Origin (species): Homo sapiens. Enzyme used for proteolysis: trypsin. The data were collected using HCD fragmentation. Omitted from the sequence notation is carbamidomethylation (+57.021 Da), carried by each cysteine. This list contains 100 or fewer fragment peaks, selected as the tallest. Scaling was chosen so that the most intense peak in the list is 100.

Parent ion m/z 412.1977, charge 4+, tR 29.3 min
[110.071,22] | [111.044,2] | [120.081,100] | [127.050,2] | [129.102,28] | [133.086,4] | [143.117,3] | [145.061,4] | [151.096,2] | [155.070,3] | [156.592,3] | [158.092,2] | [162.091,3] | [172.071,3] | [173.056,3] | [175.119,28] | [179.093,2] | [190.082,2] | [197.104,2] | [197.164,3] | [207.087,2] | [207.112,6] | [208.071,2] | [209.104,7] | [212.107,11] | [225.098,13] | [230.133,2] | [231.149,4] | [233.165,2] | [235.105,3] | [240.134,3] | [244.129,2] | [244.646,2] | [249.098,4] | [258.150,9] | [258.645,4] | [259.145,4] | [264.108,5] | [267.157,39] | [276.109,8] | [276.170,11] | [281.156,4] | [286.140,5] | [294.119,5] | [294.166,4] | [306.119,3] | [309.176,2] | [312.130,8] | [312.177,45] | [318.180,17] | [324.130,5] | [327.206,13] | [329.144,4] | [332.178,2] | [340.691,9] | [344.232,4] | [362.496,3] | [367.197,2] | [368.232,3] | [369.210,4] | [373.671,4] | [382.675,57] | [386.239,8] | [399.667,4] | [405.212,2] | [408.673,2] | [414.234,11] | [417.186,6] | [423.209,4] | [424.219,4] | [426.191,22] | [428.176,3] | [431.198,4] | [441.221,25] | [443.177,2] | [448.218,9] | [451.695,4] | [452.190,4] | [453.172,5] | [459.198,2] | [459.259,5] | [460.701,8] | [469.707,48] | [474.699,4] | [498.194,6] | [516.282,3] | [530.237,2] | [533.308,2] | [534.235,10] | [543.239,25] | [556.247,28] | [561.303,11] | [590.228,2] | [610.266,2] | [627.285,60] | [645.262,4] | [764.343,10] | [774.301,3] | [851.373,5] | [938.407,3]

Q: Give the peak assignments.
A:
| m/z | ion |
|---|---|
| 175.12 | y1+ +R |
| 312.18 | y2+ +H |
| 156.59 | y2++ |
| 441.22 | y3+ +E |
| 556.25 | y4+ +D |
| 627.29 | y5+ +A |
| 764.34 | y6+ +H |
| 382.68 | y6++ |
| 851.37 | y7+ +S |
| 426.19 | y7++ |
| 938.41 | y8+ +S |
| 469.71 | y8++ |
| 543.24 | y9++ +F |
| 362.50 | y9+++ |
| 276.17 | b2+ +FK |
| 448.22 | b4+ +N[Deamidated]G |
| 561.30 | b5+ +L |
| 281.16 | b5++ |
| 158.09 | y1-NH3+ |
| 294.17 | y2-H2O+ |
| 423.21 | y3-H2O+ |
| 212.11 | y3-H2O++ |
| 373.67 | y6-H2O++ |
| 417.19 | y7-H2O++ |
| 460.70 | y8-H2O++ |
| 534.24 | y9-H2O++ |
| 259.15 | b2-NH3+ |
| 533.31 | a5+ |
| 145.06 | N[Deamidated]G-CO internal |
| 173.06 | N[Deamidated]G internal |
| 197.10 | SH-CO internal |
| 207.09 | SH-H2O internal |
| 207.11 | FS-CO internal |
| 209.10 | HA internal |
| 225.10 | SH internal |
| 235.11 | FS internal |
| 244.13 | KN[Deamidated] internal |
| 286.14 | N[Deamidated]GL internal |
| 294.12 | SSH-H2O internal |
| 312.13 | SSH internal |
| 318.18 | GLF internal |
| 324.13 | HAD internal |
| 405.21 | GLFS internal |
| 414.23 | KN[Deamidated]GL internal |
| 453.17 | HADE internal |
| 459.20 | FSSH internal |
| 110.07 | imm. H |
| 120.08 | imm. F |

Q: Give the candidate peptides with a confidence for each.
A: FKN[Deamidated]GLFSSHADEHR [0.99]

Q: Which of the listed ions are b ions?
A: b2, b4 and b5.

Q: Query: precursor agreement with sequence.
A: The theoretical m/z is 412.1984, which gives an error of -1.7 ppm.

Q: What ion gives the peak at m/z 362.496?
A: Identity of m/z 362.496: y9+++ - the last 9 residues (FSSHADEHR), charge 3+.